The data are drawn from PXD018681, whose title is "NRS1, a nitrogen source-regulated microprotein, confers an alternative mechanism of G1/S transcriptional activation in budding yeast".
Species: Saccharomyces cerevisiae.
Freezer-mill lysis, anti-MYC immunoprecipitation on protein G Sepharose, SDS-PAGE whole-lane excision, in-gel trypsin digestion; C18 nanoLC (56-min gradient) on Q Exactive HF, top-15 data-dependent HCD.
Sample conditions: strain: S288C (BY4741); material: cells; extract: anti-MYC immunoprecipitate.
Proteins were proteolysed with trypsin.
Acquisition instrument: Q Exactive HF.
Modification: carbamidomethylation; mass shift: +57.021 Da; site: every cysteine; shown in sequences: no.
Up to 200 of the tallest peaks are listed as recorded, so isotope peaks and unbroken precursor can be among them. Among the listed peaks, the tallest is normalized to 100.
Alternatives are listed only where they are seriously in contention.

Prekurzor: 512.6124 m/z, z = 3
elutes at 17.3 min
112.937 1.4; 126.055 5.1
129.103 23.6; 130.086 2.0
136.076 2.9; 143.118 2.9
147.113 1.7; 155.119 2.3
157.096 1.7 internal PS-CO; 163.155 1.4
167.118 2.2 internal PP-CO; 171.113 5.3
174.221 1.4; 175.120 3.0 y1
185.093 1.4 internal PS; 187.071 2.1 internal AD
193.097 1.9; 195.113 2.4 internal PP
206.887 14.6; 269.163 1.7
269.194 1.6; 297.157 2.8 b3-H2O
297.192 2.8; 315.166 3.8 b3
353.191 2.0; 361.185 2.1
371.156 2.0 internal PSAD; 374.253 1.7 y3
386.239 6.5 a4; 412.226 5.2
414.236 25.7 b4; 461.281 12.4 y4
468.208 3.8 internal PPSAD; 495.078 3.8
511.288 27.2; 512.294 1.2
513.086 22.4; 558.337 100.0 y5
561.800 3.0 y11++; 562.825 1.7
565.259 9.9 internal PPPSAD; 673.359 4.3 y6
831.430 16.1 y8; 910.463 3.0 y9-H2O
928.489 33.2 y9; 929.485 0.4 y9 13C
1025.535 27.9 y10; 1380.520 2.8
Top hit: KADVPPPSADPSKAR (prob. 0.99)
Modified residues: none; Formula: C66H110N20O22; Calculated monoisotopic mass: 1534.8104 Da; Precursor error: +3.3 ppm; Cleavages seen: 10 of 14; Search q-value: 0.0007; Protein: Suppressor protein STM1 (STM1, P39015); Location: 34-48; Observed mass: 1534.815 Da; Order taken from the database: K1-D3, S8-A9, K13-A14